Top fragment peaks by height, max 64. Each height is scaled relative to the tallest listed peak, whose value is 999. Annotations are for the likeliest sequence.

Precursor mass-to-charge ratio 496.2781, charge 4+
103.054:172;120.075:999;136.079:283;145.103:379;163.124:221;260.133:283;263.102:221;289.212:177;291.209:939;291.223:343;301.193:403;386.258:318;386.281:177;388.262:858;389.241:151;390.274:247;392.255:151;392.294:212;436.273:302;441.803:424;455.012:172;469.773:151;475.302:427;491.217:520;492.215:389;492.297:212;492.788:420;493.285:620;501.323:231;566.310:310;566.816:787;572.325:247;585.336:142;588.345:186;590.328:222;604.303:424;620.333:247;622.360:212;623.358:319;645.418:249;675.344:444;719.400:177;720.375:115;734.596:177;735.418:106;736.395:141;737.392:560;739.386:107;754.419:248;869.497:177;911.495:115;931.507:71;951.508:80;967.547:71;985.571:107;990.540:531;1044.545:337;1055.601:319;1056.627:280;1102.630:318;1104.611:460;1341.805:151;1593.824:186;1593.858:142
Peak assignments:
* 291.209 = y1
* 388.262 = y2
* 475.302 = y3
* 590.328 = y4
* 737.392 = y5
* 260.133 = b1
* 645.418 = b3
* 985.571 = b6
* 493.285 = b6++
* 566.816 = b7++
* 623.358 = b8++
* 754.419 = b10++
* 572.325 = y4-H2O
* 720.375 = y5-NH3
* 967.547 = b6-H2O
Rank 1: (itraq4)-DLK(itraq4)PENFLFDSPK(itraq4) [very high, 99%]
Chemical formula: C84[13C]9H144N19[15N]3O25 | Calculated monoisotopic mass: 1981.0886 Da | Precursor mass error: -2.7 ppm | Share of listed intensity explained: 32% | Bonds covered: 9 of 12 | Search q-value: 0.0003 | Precursor neutral mass: 1981.083 Da

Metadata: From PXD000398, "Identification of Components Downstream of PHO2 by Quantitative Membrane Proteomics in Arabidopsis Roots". Taxon: Arabidopsis thaliana. Conditions of this sample: material: root; fraction: SCX fraction 48. Protease used: trypsin. The mass spectrometer was TripleTOF 5600.